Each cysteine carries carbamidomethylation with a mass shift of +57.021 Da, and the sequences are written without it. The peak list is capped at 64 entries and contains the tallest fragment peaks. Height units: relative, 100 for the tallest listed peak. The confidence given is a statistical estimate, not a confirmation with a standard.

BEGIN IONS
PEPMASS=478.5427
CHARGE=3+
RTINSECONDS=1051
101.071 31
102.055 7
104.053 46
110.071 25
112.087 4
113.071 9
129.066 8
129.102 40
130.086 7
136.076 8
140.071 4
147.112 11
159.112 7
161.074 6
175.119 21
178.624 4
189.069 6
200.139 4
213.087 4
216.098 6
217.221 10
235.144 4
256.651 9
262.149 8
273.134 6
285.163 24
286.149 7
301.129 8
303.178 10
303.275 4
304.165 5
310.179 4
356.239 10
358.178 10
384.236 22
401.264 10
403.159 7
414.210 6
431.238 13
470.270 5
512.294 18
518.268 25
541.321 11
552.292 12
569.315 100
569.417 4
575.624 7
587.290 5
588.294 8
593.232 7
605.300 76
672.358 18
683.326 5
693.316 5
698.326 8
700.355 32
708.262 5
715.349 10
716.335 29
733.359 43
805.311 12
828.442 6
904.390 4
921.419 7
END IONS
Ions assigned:
y1 +R 175.119
y2 +E 304.165
y4 +CE 593.232
y5 +D 708.262
y6 +P 805.311
y6^2+ 403.159
b2 +HY 301.129
y2-H2O 286.149
a2 273.134
immonium E 102.055
immonium H 110.071
immonium R-NH3 112.087
immonium Y 136.076
Rank 1: HYEAKPDCEER
Conf.: high, 90%
Competing matches: none in contention
Bonds covered: 6 of 10
Protein's organism: Homo sapiens
Measured neutral mass: 1432.606 Da

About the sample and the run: The analysed material came from Homo sapiens. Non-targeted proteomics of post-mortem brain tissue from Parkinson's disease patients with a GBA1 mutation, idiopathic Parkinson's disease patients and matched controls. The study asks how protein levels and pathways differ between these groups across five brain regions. Conditions of this sample: material: brain tissue; clinical group: idiopathic Parkinson's disease. Digestion enzyme: trypsin. The instrument in this experiment was Q Exactive HF; ions were fragmented by HCD.